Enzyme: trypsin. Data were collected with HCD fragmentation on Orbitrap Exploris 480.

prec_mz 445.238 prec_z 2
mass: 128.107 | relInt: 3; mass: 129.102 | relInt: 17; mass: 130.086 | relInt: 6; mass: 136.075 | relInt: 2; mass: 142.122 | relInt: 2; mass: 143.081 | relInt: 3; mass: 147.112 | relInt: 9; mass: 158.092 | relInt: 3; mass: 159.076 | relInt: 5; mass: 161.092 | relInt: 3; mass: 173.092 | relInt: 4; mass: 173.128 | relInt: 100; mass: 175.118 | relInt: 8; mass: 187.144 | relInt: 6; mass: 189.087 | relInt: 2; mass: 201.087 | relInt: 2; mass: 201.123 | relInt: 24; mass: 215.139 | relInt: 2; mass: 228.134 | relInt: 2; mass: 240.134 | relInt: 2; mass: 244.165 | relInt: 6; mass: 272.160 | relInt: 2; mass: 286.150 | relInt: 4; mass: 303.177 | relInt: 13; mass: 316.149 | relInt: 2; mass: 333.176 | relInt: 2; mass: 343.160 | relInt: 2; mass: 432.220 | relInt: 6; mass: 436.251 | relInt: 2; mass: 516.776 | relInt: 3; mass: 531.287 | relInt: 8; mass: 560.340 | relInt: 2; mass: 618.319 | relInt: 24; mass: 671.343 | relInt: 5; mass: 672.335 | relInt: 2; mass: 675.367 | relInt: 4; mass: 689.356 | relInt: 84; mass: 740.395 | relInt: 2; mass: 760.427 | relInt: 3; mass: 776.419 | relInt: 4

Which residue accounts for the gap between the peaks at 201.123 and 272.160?
A difference of 71.037 is observed; it matches alanine (A), residue mass 71.037.

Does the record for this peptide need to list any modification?
No modifications to list.

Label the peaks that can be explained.
175.118 y1, 303.177 y2, 432.220 y3, 531.287 y4, 618.319 y5, 689.356 y6, 201.123 b2, 272.160 b3, 158.092 y1-NH3, 286.150 y2-NH3, 671.343 y6-H2O, 672.335 y6-NH3, 173.128 a2, 244.165 a3, 159.076 int. AS, 316.149 int. SVE

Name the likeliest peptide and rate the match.
SIASVEQR [99%]

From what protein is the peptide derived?
Uncharacterized protein (Mp_1g12600, A0AAF6APF4), residues 107 to 114 (other genes whose proteins hold it: 1).